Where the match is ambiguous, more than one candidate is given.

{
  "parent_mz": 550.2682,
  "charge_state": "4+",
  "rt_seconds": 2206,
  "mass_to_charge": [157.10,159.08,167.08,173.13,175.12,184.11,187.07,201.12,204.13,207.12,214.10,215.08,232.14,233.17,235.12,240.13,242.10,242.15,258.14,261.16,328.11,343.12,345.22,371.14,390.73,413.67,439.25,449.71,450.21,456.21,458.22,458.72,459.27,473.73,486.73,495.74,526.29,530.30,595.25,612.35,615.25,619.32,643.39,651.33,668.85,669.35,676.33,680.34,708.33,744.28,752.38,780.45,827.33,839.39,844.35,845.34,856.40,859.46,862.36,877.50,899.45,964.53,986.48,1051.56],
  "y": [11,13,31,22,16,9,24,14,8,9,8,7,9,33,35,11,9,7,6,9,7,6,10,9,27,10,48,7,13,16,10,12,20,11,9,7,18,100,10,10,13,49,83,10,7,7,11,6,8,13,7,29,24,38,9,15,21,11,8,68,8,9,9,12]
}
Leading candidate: QMEKDETVGESSPHIANIGR
Estimated confidence: 0.99
Runners-up: -
Modifications: none
Chemical formula: C90H148N28O34S
Precursor error: +0.2 ppm
Species: Dicentrarchus labrax
Precursor neutral mass: 2197.044 Da
Residues whose order the peaks leave open: Q1-T7, G9-E10
Interpreted peaks:
- 530.30: y5
- 643.39: y6
- 877.50: y8
- 619.32: y12^2
- 439.25: y8^2
- 235.12: int(PH)
- 780.45: y7
- 390.73: y7^2
- 187.07: int(GE)
- 173.13: int(TV-CO)
- 459.27: y4
- 526.29: y10^2
- 175.12: y1
- 845.34: b7-NH3
- 201.12: int(TV)
- 744.28: b6-NH3
- 159.08: int(GE-CO)
- 615.25: b5-NH3
- 1051.56: y10
- 240.13: int(EK-H2O)
- 157.10: int(VG)
- 345.22: y3
- 232.14: y2
- 242.10: b2-H2O
- 207.12: int(PH-CO)
- 964.53: y9
- 371.14: b3-H2O
- 844.35: b7-H2O
- 862.36: b7
- 669.35: y13^2 iso1
- 668.85: y13^2
- 258.14: int(EK)

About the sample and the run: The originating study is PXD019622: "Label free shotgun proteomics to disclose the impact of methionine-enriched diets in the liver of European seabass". Source organism: Dicentrarchus labrax. Recorded for this sample: material: liver; time: 85 days of feeding. The protease here was trypsin. The mass spectrometer was Q Exactive.